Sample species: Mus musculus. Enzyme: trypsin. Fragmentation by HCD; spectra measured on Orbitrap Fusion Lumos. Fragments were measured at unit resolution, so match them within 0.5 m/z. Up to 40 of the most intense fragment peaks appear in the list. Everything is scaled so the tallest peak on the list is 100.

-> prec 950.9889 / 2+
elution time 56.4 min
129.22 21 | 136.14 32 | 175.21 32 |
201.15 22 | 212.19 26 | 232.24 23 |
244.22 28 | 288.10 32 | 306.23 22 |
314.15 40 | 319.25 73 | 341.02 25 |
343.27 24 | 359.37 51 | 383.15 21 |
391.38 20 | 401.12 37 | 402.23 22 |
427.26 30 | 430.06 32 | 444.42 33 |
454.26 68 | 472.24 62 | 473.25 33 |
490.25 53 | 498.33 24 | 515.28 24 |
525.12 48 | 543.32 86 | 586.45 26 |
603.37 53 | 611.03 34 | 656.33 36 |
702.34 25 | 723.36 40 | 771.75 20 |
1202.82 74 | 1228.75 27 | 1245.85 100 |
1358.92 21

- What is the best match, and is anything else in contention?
  ASAELALGENNEVLK[Carbamyl]SGR [strong, 90%]

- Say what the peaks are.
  {"y1": 175.21, "y2": 232.24, "y3": 319.25, "y4": 490.25, "y5": 603.37, "y6": 702.34, "y11": 1245.85, "y12": 1358.92, "b4": 359.37, "b5": 472.24, "b6": 543.32, "b7": 656.33, "b3-18": 212.19, "b5-18": 454.26, "a6": 515.28}

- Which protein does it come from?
  Aspartate aminotransferase, mitochondrial (Got2, P05202), residues 108 to 125.

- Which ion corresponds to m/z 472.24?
  Identity of m/z 472.24: b5 - the first 5 residues (ASAEL), charge 1+.